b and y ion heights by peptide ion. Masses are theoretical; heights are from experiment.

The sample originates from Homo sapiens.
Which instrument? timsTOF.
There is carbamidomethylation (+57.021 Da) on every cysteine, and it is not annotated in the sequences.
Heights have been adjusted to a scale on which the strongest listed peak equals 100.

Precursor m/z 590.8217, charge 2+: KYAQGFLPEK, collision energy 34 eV
373.2082 ... 98 [y3]; 486.2922 ... 63 [y4]; 548.2827 ... 51 [b5]; 633.3607 ... 10 [y5]
690.3821 ... 34 [y6]; 695.3511 ... 100 [b6]; 808.4352 ... 67 [b7]; 818.4407 ... 60 [y7]
889.4778 ... 55 [y8]; 1034.5305 ... 56 [b9]; 1052.5411 ... 51 [y9]

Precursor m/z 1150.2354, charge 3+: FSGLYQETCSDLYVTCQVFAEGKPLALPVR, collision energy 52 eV
292.1292 ... 93 [b3]; 405.2133 ... 100 [b4]; 568.2766 ... 39 [b5]; 765.4981 ... 46 [y7]
825.3777 ... 13 [b7]; 926.4254 ... 62 [b8]; 950.6146 ... 25 [y9]; 1138.6090 ... 53 [y20++]
1312.6642 ... 81 [y23++]; 1377.1855 ... 51 [y24++]

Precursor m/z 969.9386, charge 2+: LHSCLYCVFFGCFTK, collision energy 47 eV
248.1605 ... 95 [y2]; 251.1503 ... 53 [b2]; 338.1823 ... 100 [b3]; 395.2289 ... 46 [y3]
611.2970 ... 90 [b5]; 612.2810 ... 47 [y5]; 759.3494 ... 86 [y6]; 774.3604 ... 48 [b6]
906.4178 ... 51 [y7]; 934.3910 ... 67 [b7]; 1165.5168 ... 72 [y9]

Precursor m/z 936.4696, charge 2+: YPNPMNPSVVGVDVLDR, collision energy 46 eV
375.1663 ... 34 [b3]; 472.2191 ... 81 [b4]; 502.2984 ... 56 [y4]; 603.2595 ... 80 [b5]
617.3253 ... 11 [y5]; 717.3025 ... 74 [b6]; 773.4152 ... 49 [y7]; 814.3552 ... 88 [b7]
872.4836 ... 69 [y8]; 1155.6368 ... 100 [y11]

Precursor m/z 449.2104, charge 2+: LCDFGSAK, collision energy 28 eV
274.1220 ... 26 [b2]; 305.1819 ... 49 [y3]; 362.2034 ... 23 [y4]; 389.1489 ... 21 [b3]
509.2718 ... 50 [y5]; 624.2988 ... 100 [y6]; 680.2708 ... 18 [b6]; 784.3294 ... 54 [y7]

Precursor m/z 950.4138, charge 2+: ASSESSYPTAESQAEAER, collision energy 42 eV
462.1831 ... 32 [b5]; 549.2151 ... 54 [b6]; 575.2784 ... 100 [y5]; 703.3369 ... 42 [y6]
712.2784 ... 34 [b7]; 790.3690 ... 41 [y7]; 809.3312 ... 57 [b8]; 919.4116 ... 45 [y8]
990.4487 ... 33 [y9]; 1091.4963 ... 11 [y10]; 1188.5491 ... 46 [y11]; 1351.6124 ... 7 [y12]

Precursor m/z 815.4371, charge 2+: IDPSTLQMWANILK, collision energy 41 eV
260.1969 ... 100 [y2]; 373.2809 ... 48 [y3]; 487.3239 ... 70 [y4]; 514.2507 ... 42 [b5]
558.3610 ... 71 [y5]; 627.3348 ... 22 [b6]; 744.4403 ... 60 [y6]; 755.3934 ... 28 [b7]
875.4808 ... 61 [y7]; 886.4339 ... 67 [b8]; 1003.5394 ... 44 [y8]; 1116.6234 ... 35 [y9]
1217.6711 ... 33 [y10]; 1304.7031 ... 36 [y11]; 1401.7559 ... 26 [y12]

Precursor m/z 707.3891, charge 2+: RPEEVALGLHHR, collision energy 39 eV
383.2037 ... 42 [b3]; 512.2463 ... 83 [b4]; 611.3148 ... 45 [b5]; 619.3423 ... 47 [y5]
803.4635 ... 100 [y7]; 902.5319 ... 66 [y8]; 1257.6698 ... 53 [y11]

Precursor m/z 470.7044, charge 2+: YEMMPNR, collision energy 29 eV
293.1132 ... 54 [b2]; 386.2146 ... 62 [y3]; 424.1537 ... 29 [b3]; 517.2551 ... 56 [y4]
648.2956 ... 100 [y5]; 777.3382 ... 89 [y6]